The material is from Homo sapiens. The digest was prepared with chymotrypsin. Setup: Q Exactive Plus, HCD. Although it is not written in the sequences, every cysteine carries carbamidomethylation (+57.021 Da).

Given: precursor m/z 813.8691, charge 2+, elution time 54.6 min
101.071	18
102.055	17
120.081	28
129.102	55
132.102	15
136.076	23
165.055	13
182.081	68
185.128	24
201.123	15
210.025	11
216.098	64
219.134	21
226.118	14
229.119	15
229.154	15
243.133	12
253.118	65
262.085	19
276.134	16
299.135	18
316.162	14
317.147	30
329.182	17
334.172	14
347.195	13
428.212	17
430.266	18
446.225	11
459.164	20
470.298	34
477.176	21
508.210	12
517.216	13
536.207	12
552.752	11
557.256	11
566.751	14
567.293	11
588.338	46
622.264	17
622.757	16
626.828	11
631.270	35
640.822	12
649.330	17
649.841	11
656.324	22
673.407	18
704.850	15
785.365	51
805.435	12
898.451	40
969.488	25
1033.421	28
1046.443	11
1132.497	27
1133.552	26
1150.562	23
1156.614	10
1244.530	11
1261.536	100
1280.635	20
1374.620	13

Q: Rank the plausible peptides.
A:
- TNTCPSDKEVEIAY	99%

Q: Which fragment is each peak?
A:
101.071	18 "unassigned"
102.055	17 "immonium E"
120.081	28 "unassigned"
129.102	55 "unassigned"
132.102	15 "unassigned"
136.076	23 "immonium Y"
165.055	13 "unassigned"
182.081	68 "y1"
185.128	24 "internal IA"
201.123	15 "internal EV-28"
210.025	11 "unassigned"
216.098	64 "b2"
219.134	21 "unassigned"
226.118	14 "unassigned"
229.119	15 "internal EV"
229.154	15 "unassigned"
243.133	12 "internal EI"
253.118	65 "y2"
262.085	19 "internal TC"
276.134	16 "unassigned"
299.135	18 "b3-18"
316.162	14 "unassigned"
317.147	30 "b3"
329.182	17 "unassigned"
334.172	14 "unassigned"
347.195	13 "unassigned"
428.212	17 "internal PSDK"
430.266	18 "unassigned"
446.225	11 "unassigned"
459.164	20 "b4-18"
470.298	34 "unassigned"
477.176	21 "b4"
508.210	12 "b9-18^2+"
517.216	13 "b9^2+"
536.207	12 "unassigned"
552.752	11 "unassigned"
557.256	11 "internal PSDKE"
566.751	14 "b10^2+"
567.293	11 "unassigned"
588.338	46 "unassigned"
622.264	17 "b11-18^2+"
622.757	16 "b11-17^2+"
626.828	11 "unassigned"
631.270	35 "b11^2+"
640.822	12 "unassigned"
649.330	17 "unassigned"
649.841	11 "unassigned"
656.324	22 "internal PSDKEV"
673.407	18 "unassigned"
704.850	15 "unassigned"
785.365	51 "unassigned"
805.435	12 "unassigned"
898.451	40 "unassigned"
969.488	25 "unassigned"
1033.421	28 "b9"
1046.443	11 "unassigned"
1132.497	27 "b10"
1133.552	26 "unassigned"
1150.562	23 "y10"
1156.614	10 "unassigned"
1244.530	11 "unassigned"
1261.536	100 "b11"
1280.635	20 "unassigned"
1374.620	13 "b12"